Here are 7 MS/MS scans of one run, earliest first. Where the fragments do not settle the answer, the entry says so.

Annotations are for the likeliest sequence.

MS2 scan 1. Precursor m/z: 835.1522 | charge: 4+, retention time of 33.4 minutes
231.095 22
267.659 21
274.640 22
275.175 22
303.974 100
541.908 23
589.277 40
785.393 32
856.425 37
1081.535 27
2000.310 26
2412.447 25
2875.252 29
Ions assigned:
* 589.277 = y5
* 785.393 = y7
* 856.425 = y8
* 1081.535 = y10
ID: AGETPSEEKKGEGTPDAATEQAAPQAPVPSEEK with an M+1 precursor (prob. 60%) / other (prob. 40%)

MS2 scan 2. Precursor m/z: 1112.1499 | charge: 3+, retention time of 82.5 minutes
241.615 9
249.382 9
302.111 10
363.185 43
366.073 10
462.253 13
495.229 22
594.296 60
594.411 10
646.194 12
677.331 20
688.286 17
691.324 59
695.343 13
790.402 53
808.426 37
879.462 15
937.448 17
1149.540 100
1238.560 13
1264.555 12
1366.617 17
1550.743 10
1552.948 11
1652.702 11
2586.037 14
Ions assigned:
* 363.185 = y3
* 462.253 = y4
* 691.324 = y6
* 1149.540 = y10
* 1264.555 = y11
* 495.229 = b6
* 594.296 = b7
* 695.343 = b8
* 808.426 = b9
* 879.462 = b10
* 1652.702 = b18
* 677.331 = b8-H2O
* 302.111 = internal-DW
* 688.286 = internal-PDFVND
ID: ASAGHAVTIAQDDGGADDWETDPDFVNDVSEK with an M+2 precursor (prob. 60%) / ASAGHAVTIAQ(+0.98)DDGGADDWETDPDFVNDVSEK with an M+1 precursor (prob. 25%)

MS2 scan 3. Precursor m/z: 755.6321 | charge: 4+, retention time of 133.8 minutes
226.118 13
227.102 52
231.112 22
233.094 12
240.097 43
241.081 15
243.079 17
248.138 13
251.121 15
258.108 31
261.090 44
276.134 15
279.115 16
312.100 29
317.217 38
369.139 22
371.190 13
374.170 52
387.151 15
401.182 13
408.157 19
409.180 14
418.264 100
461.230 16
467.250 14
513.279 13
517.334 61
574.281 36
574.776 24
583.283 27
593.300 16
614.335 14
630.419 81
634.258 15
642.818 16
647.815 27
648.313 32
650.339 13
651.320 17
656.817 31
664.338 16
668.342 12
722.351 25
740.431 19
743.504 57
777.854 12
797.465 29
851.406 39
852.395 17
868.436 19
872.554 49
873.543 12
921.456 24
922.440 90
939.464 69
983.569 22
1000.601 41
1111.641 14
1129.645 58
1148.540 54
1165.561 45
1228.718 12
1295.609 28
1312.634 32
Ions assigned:
* 317.217 = y3
* 418.264 = y4
* 517.334 = y5
* 630.419 = y6
* 743.504 = y7
* 872.554 = y8
* 1000.601 = y9
* 1129.645 = y10
* 1228.718 = y11
* 276.134 = b2
* 668.342 = b6
* 868.436 = b8
* 939.464 = b9
* 1165.561 = b11
* 583.283 = b11^2
* 1312.634 = b12
* 656.817 = b12^2
* 722.351 = b13^2
* 983.569 = y9-NH3
* 1111.641 = y10-H2O
* 401.182 = b4-NH3
* 513.279 = b5-H2O
* 650.339 = b6-H2O
* 651.320 = b6-NH3
* 851.406 = b8-NH3
* 921.456 = b9-H2O
* 922.440 = b9-NH3
* 461.230 = b9-H2O^2
* 1148.540 = b11-NH3
* 574.281 = b11-H2O^2
* 574.776 = b11-NH3^2
* 1295.609 = b12-NH3
* 647.815 = b12-H2O^2
* 648.313 = b12-NH3^2
* 777.854 = b14-H2O^2
* 248.138 = a2
* 227.102 = internal-PE
* 233.094 = internal-ME-CO
* 240.097 = internal-EQ-H2O
* 243.079 = internal-ME-H2O
* 251.121 = internal-FM-CO
* 258.108 = internal-EQ
* 261.090 = internal-ME
* 279.115 = internal-FM
* 369.139 = internal-EQE-H2O
* 371.190 = internal-QEI
* 374.170 = internal-PEF
* 387.151 = internal-EQE
* 408.157 = internal-EFM
* 409.180 = internal-HAEA
* 634.258 = internal-PEFME
ID: QFAAIHAEAPEFMEMSVEQEILVTGIK with an M+1 precursor (prob. 99%)

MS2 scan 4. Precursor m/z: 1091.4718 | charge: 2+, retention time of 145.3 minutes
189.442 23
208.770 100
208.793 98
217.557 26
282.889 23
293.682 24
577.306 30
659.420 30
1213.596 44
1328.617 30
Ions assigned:
* 577.306 = y5
* 1213.596 = y10
* 1328.617 = y11
ID: YSDEGGNMDFDNFISCLVR (prob. 60%) / other (prob. 40%)

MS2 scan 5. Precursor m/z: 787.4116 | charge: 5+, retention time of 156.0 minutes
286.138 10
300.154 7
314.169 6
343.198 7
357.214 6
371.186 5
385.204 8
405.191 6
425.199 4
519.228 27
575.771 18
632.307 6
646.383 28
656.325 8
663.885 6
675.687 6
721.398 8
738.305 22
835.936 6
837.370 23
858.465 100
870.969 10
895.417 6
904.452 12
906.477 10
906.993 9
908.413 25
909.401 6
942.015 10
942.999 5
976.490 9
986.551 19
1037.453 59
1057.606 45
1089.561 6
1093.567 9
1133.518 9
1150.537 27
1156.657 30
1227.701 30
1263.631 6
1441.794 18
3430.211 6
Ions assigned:
* 646.383 = y6
* 858.465 = y8
* 986.551 = y9
* 1057.606 = y10
* 1156.657 = y11
* 1227.701 = y12
* 663.885 = y13^2
* 1441.794 = y14
* 721.398 = y14^2
* 870.969 = y17^2
* 942.015 = y19^2
* 738.305 = b6
* 837.370 = b7
* 908.413 = b8
* 1037.453 = b9
* 519.228 = b9^2
* 1150.537 = b10
* 575.771 = b10^2
* 1263.631 = b11
* 632.307 = b11^2
* 1133.518 = b10-NH3
* 286.138 = internal-DVA
* 300.154 = internal-EVA
* 314.169 = internal-AEL
* 343.198 = internal-TLQ
* 385.204 = internal-VDVA
ID: QVHDEEVAELLATLQASSQAAAEVDVAVAKPDLSSALR with an M+1 precursor (prob. 65%) / QVHDEEVAELLATLQASSQ(+0.98)AAAEVDVAVAKPDLSSALR (prob. 20%) / other (prob. 15%)

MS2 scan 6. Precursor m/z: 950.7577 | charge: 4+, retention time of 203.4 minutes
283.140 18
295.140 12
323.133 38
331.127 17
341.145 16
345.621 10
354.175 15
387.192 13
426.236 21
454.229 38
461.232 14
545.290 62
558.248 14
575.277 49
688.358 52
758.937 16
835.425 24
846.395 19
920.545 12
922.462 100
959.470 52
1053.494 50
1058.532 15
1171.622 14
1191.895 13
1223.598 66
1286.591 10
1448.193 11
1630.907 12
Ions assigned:
* 461.232 = y4
* 575.277 = y5
* 688.358 = y6
* 835.425 = y7
* 922.462 = y8
* 1053.494 = y9
* 1223.598 = y11
* 341.145 = b3
* 454.229 = b4
* 558.248 = y5-NH3
* 323.133 = b3-H2O
* 283.140 = internal-PGQ
* 354.175 = internal-PGQA
ID: ENPLPGQASGVLVLDRPLLIETYVGLMSFINNEAK with an M+2 precursor (prob. 80%) / ENPLPGQ(+0.98)ASGVLVLDRPLLIETYVGLMSFINNEAK with an M+1 precursor (prob. 5%)

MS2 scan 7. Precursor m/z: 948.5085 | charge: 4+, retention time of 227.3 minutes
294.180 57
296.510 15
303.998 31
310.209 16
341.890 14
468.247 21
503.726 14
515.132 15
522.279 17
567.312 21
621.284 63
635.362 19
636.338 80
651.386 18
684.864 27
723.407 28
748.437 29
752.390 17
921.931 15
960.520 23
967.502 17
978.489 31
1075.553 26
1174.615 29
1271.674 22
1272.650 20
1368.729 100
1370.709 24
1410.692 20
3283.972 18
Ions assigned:
* 294.180 = y2
* 621.284 = y5
* 978.489 = y8
* 1174.615 = y10
* 1271.674 = y11
* 636.338 = y11^2
* 1368.729 = y12
* 684.864 = y12^2
* 468.247 = b5
* 567.312 = b6
* 723.407 = b8
* 310.209 = internal-PLV
* 651.386 = internal-PPVMLL
ID: AADPLVGVFLW(+15.99)GVAHSINELSQVPPPVMLLPDDFK with an M+3 precursor (prob. 75%) / AADPLVGVFLWGVAH(+15.99)SINELSQVPPPVMLLPDDFK with an M+3 precursor (prob. 10%)

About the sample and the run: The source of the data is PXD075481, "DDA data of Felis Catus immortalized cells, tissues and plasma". The material is from Felis catus. Experimental condition: material: brain tissue; health: healthy. For digestion, trypsin was used. The measurements used Q Exactive HF as the mass spectrometer and HCD for fragmentation.